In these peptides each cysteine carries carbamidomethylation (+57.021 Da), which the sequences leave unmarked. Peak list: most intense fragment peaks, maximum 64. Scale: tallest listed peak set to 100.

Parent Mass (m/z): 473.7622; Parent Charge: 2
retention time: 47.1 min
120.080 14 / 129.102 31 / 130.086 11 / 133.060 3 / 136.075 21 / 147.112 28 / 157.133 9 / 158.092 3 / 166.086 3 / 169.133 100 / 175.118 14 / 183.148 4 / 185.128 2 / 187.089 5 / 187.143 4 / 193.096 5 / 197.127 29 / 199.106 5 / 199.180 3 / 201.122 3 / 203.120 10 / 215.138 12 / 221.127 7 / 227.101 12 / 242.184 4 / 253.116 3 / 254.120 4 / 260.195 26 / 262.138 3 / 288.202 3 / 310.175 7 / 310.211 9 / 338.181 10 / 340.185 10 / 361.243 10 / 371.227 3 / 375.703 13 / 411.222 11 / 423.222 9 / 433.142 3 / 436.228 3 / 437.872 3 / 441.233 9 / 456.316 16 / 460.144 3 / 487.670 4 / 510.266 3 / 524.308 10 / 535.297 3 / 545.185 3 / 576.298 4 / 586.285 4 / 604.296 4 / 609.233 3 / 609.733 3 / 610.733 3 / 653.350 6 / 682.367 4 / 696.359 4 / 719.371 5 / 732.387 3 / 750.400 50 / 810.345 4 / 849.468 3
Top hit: PVPELTYK (very high)
Molecular formula: C45H71N9O13
Precursor error: -7.7 ppm
Explained intensity: 63%
Cleavages seen: 7 of 7
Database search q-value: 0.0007
Source protein: Titin (Ttn, A2ASS6)
Observed mass: 945.510 Da
Residues the ladder does not order: none
Identified fragments:
a2	169.133
y6	750.400
y1-H2O	129.102
b2	197.127
y1	147.112
imm. Y	136.075
y6²⁺	375.703
int PE	227.101
int LT	215.138
y1-NH3	130.086
y3	411.222
int PEL	340.185
y4	524.308
int PELT	441.233
b4	423.222
y2	310.175
y5	653.350
int PE-CO	199.106
int LT-CO	187.143
int PELTY	604.296
y7	849.468
y6-H2O	732.387

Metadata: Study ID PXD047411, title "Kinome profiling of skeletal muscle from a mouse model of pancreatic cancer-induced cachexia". This one is from Mus musculus. Conditions of this sample: strain: C57BL/6J; material: quadriceps muscle; extract: multiplexed kinase inhibitor bead enrichment. Protease for the digest: trypsin. Acquisition details: instrument Q Exactive HF, fragmentation HCD.